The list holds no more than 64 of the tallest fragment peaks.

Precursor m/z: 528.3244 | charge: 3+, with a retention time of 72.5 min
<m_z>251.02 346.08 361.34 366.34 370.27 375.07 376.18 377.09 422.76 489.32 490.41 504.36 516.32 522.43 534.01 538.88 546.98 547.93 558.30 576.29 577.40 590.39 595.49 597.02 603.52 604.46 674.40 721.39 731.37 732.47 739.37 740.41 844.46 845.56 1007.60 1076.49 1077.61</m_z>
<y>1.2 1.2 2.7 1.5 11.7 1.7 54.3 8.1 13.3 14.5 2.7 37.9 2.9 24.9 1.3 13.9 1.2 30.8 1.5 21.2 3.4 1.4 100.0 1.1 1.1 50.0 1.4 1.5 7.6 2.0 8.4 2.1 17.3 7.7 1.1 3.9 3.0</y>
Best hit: (+229.16)-VTIMGIYSIK(+229.16) (near certain, 99%)
Mods: a TMT 6/10/11-plex tag on the N-terminus and a TMT 6/10/11-plex tag on K10 | Chemical formula: C68[13C]8H129N13[15N]2O18S | Calculated monoisotopic mass: 1581.9570 Da | Error: -3.5 ppm | Matched intensity: 95% | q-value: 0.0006 | Taxon: Homo sapiens | Observed mass: 1581.951 Da
Fragment matches:
370.27 y4^2
376.18 y1
377.09 y1+i
422.76 b6^2
489.32 y2
490.41 y2+i
504.36 b7^2
522.43 precursor-18^3
538.88 b8-18^2
547.93 b8^2
576.29 y3
595.49 b9-18^2
604.46 b9^2
674.40 b4
731.37 b5
732.47 b5+i
739.37 y4
740.41 y4+i
844.46 b6
845.56 b6+i
1007.60 b7
1076.49 b8-18
1077.61 b8-18+i

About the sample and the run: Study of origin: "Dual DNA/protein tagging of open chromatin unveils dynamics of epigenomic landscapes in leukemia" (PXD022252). The sample was prepared from Homo sapiens. Protein cleavage by trypsin. Instrument and fragmentation method: LTQ Orbitrap, CID. Fragment tolerance: 0.5 m/z.